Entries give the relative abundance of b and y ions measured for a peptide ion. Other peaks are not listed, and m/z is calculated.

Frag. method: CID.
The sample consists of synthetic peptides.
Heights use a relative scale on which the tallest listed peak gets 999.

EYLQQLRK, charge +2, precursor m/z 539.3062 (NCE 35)
272.682 6 y4^2
293.113 366 b2
303.214 330 y2
336.711 95 y5^2
393.253 915 y6^2
406.197 97 b3
416.298 461 y3
466.253 90 b7^2
474.785 999 y7^2
534.256 2 b4
544.357 445 y4
662.314 40 b5
672.415 955 y5
775.398 41 b6
785.499 674 y6
931.500 424 b7
948.562 12 y7

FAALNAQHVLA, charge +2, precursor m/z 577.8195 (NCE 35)
203.139 39 y2
219.113 59 b2
284.166 3 y5^2
290.150 54 b3
302.207 5 y3
403.234 61 b4
427.219 28 b8^2
433.248 4 y8^2
439.266 31 y4
468.767 77 y9^2
476.754 728 b9^2
504.285 11 y10^2
517.277 52 b5
533.296 999 b10^2
567.325 49 y5
588.314 4 b6
638.362 61 y6
716.373 32 b7
752.405 123 y7
853.432 31 b8
865.489 48 y8
936.526 110 y9
952.500 274 b9
1007.563 5 y10
1065.584 4 b10

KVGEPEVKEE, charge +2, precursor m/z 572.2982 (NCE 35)
228.171 69 b2
256.147 1 b5^2
277.103 51 y2
285.192 10 b3
365.685 8 y6^2
370.203 2 b7^2
405.198 241 y3
414.235 334 b4
430.206 2 y7^2
434.250 23 b8^2
498.772 632 b9^2
504.266 265 y4
508.251 91 y9^2
511.287 11 b5
633.309 12 y5
640.330 299 b6
730.362 999 y6
739.398 469 b7
859.404 27 y7
867.493 640 b8
916.426 452 y8
996.536 30 b9
1015.494 373 y9

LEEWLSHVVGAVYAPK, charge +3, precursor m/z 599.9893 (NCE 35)
243.134 124 b2
244.166 33 y2
289.171 4 y5^2
315.203 18 y3
353.200 9 y7^2
372.177 36 b3
402.734 9 y8^2
448.219 31 b7^2
452.269 7 y9^2
478.266 72 y4
497.753 161 b8^2
520.798 57 y10^2
547.287 281 b9^2
558.256 30 b4
564.314 155 y11^2
575.798 42 b10^2
577.334 69 y5
611.317 48 b11^2
620.856 103 y12^2
648.372 41 y6
660.851 50 b12^2
671.340 33 b5
705.393 495 y7
713.896 231 y13^2
742.383 31 b13^2
758.372 17 b6
777.901 30 b14^2
778.417 999 y14^2
804.461 120 y8
826.428 8 b15^2
842.938 135 y15^2
895.431 35 b7
903.530 31 y9
994.499 115 b8
1040.589 2 y10
1093.568 17 b9
1127.621 3 y11
1150.589 4 b10
1221.626 7 b11
1320.695 1 b12

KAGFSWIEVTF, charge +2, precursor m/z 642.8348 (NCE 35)
200.139 5 b2
246.134 2 b5^2
257.161 4 b3
267.134 430 y2
339.174 5 b6^2
366.202 64 y3
395.716 7 b7^2
404.229 74 b4
460.237 23 b8^2
491.261 46 b5
495.245 160 y4
509.771 66 b9^2
560.295 824 b10^2
608.329 84 y5
677.341 107 b6
790.425 268 b7
794.408 38 y6
919.467 249 b8
1018.536 999 b9
1028.509 6 y8
1085.530 12 y9
1119.583 324 b10
1156.567 7 y10

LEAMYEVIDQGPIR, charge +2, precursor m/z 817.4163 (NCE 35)
243.134 25 b2
288.203 3 y2
314.171 102 b3
385.256 188 y3
442.277 599 y4
445.212 52 b4
449.261 14 y8^2
570.336 400 y5
595.314 29 y10^2
608.275 113 b5
660.834 36 y11^2
685.363 999 y6
696.353 100 y12^2
737.317 210 b6
798.447 747 y7
836.386 401 b7
897.515 473 y8
949.470 583 b8
1026.558 517 y9
1064.497 252 b9
1189.621 400 y10
1192.555 452 b10
1249.577 227 b11
1320.662 81 y11
1346.630 3 b12
1391.699 92 y12
1459.714 151 b13

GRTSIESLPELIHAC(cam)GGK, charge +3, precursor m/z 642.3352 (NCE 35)
204.134 3 y2
211.097 5 y4^2
214.130 5 b2
258.150 5 b5^2
261.156 47 y3
315.145 107 y6^2
315.178 107 b3
322.672 6 b6^2
366.188 31 b7^2
371.687 36 y7^2
402.210 16 b4
421.186 122 y4
422.730 50 b8^2
428.229 104 y8^2
471.256 37 b9^2
492.223 297 y5
515.294 34 b5
535.777 62 b10^2
541.277 999 y10^2
592.320 104 b11^2
597.819 24 y11^2
629.282 533 y6
648.862 6 b12^2
705.856 10 y13^2
717.391 193 b13^2
731.368 229 b7
742.366 353 y7
752.910 80 b14^2
762.398 16 y14^2
832.925 131 b15^2
844.452 751 b8
855.451 188 y8
856.438 124 y16^2
861.436 50 b16^2
889.946 117 b17^2
941.505 5 b9
984.493 91 y9
1070.548 124 b10
1081.546 451 y10
1183.632 90 b11
1194.630 5 y11
1281.662 3 y12
1296.716 81 b12

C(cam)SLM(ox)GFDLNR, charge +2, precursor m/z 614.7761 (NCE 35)
175.119 8 y1
248.070 103 b2
289.162 135 y2
361.154 238 b3
361.185 238 y6^2
402.246 203 y3
434.703 68 y7^2
491.245 290 y8^2
508.189 347 b4
517.273 430 y4
534.761 26 y9^2
565.211 49 b5
664.341 150 y5
712.279 114 b6
721.363 999 y6
827.306 130 b7
868.398 539 y7
940.390 70 b8
981.482 275 y8
1054.433 54 b9
1068.514 30 y9

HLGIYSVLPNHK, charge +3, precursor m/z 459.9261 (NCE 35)
147.113 17 y1
211.132 12 b4^2
248.137 72 y4^2
251.150 65 b2
284.172 22 y2
292.663 5 b5^2
304.679 157 y5^2
308.172 4 b3
336.179 57 b6^2
354.214 54 y6^2
385.713 139 b7^2
397.730 88 y7^2
398.215 88 y3
421.256 65 b4
442.255 209 b8^2
479.261 42 y8^2
490.782 1 b9^2
495.267 999 y4
535.803 5 y9^2
547.803 1 b10^2
564.314 179 y10^2
584.319 91 b5
608.352 267 y5
616.333 71 b11^2
620.856 90 y11^2
671.351 167 b6
707.420 131 y6
770.420 432 b7
794.452 46 y7
883.504 45 b8
1094.599 1 b10